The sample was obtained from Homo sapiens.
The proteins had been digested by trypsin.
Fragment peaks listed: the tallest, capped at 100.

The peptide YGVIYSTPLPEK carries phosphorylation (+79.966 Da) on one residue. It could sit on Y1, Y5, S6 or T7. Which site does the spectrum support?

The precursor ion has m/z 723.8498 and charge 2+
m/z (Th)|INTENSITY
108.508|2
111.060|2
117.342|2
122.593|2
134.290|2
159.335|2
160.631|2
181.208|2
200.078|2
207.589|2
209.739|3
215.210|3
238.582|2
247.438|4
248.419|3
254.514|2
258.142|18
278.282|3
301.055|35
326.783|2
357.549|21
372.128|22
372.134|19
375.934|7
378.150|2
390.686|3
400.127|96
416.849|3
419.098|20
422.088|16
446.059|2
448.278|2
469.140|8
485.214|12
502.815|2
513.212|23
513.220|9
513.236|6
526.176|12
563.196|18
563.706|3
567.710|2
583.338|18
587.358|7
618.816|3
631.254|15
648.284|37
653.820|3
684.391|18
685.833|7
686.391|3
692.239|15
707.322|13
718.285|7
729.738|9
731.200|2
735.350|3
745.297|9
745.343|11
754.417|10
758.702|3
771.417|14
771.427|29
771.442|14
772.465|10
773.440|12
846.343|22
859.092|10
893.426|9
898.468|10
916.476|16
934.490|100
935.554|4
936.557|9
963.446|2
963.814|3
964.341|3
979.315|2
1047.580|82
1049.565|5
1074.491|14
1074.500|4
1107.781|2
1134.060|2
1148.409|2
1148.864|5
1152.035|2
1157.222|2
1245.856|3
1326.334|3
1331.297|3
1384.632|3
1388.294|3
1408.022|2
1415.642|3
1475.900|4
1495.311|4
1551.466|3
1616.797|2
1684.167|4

Assigned site Y1: Y(+79.97)GVIYSTPLPEK. Agreement with b3 at 400.127, y8 at 934.490 and y9 at 1047.580 is found for Y1 but not for Y5. For b3 at 400.127, y8 at 934.490 and y9 at 1047.580, Y1 gives a match and placement on S6 gives none. Supporting ion data: b3 at 400.127, y8 at 934.490 and y9 at 1047.580. Fit: Y1, not T7.

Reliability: 99%
Labelled peaks: 258.14 y2-H2O | 301.06 b2 | 372.13 a3 | 400.13 b3 | 485.21 a4 | 513.21 b4 | 583.34 y5 | 684.39 y6 | 745.30 b6-H2O | 771.43 y7 | 846.34 b7-H2O | 916.48 y8-H2O | 934.49 y8 | 1047.58 y9 | 1074.49 b9